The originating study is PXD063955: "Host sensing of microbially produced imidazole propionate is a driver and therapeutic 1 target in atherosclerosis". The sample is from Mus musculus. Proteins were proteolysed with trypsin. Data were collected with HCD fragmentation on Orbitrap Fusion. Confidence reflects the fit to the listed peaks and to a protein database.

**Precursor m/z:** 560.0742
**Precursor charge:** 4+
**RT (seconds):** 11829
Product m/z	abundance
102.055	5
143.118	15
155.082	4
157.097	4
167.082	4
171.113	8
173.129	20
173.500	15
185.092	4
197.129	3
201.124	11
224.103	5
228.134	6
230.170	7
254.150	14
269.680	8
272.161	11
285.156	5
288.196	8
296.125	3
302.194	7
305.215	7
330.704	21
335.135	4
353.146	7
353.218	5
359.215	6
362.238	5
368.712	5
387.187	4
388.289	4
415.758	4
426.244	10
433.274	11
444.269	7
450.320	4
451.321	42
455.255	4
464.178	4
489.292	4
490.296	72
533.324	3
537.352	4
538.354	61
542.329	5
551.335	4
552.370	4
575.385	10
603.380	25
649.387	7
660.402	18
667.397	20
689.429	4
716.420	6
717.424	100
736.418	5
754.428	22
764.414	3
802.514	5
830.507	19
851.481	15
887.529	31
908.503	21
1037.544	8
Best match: [+304.2071]-GAGIGGLGITVEGPSESK[+304.2071], 99%
Modifications: a TMTpro tag on the N-terminus and a TMTpro tag on K18; Formula: C85[13C]14H167N21[15N]4O32; Theoretical neutral mass: 2236.2560 Da; Cleavages seen: 15 of 17; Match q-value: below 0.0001; Organism: Mus musculus; Neutral mass: 2236.268 Da; Order not fixed by the main ion series: I9-V11
Peak annotations: 451.321 = y1, 538.354 = y2, 269.680 = y2^2+, 667.397 = y3, 754.428 = y4, 851.481 = y5, 426.244 = y5^2+, 908.503 = y6, 1037.544 = y7, 362.238 = b1, 433.274 = b2, 490.296 = b3, 603.380 = b4, 660.402 = b5, 717.424 = b6, 830.507 = b7, 887.529 = b8, 649.387 = y3-H2O, 736.418 = y4-H2O, 368.712 = y4-H2O^2+, 575.385 = a4, 689.429 = a6, 802.514 = a7, 143.118 = int(GI-CO), 155.082 = int(GP), 157.097 = int(PS-CO), 167.082 = int(PS-H2O), 171.113 = int(GI), 173.129 = int(TV-CO), 185.092 = int(PS), 201.124 = int(TV), 228.134 = int(GIG), 254.150 = int(GIT-H2O), 272.161 = int(GIT), 285.156 = int(GIGG), 387.187 = int(TVEG), 102.055 = immonium E, 305.215 = tag ion